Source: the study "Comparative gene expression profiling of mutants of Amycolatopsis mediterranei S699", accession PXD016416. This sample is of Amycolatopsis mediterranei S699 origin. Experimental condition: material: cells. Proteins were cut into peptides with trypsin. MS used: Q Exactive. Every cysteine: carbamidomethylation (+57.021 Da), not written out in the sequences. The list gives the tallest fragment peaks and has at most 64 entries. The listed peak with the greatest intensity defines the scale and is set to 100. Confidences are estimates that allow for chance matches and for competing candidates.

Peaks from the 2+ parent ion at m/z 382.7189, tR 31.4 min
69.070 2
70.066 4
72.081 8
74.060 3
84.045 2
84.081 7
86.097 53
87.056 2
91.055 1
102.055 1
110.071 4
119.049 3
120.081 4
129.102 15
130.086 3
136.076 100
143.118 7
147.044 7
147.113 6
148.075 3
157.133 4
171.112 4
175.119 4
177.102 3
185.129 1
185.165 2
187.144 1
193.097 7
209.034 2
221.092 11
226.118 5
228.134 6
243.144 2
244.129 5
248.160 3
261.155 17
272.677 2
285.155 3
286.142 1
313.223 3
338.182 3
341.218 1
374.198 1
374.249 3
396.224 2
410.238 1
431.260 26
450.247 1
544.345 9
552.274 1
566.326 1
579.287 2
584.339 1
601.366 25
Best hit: YGIGLNK
Confidence: very high
Calculated mass: 763.4228 Da
Mass error: +0.5 ppm
Matched intensity: 78%
Bonds covered: 5 of 6
Source protein: ABC transporter substrate-binding protein (RAM_12015, A0A9R0NUI9)
Residues: 257-263
Species: Amycolatopsis mediterranei
Order not fixed by the main ion series: G4-L5
Peaks accounted for:
y1: 147.113
y2: 261.155
y4: 431.260
y5: 544.345
y5^2: 272.677
y6: 601.366
b2: 221.092
y1-H2O: 129.102
y1-NH3: 130.086
y2-H2O: 243.144
y2-NH3: 244.129
y6-NH3: 584.339
a2: 193.097
internal GI-CO: 143.118
internal GI: 171.112
internal LN: 228.134
internal GLN: 285.155
internal GIGL: 341.218
immonium K-NH3: 84.081
immonium L/I: 86.097
immonium N: 87.056
immonium Y: 136.076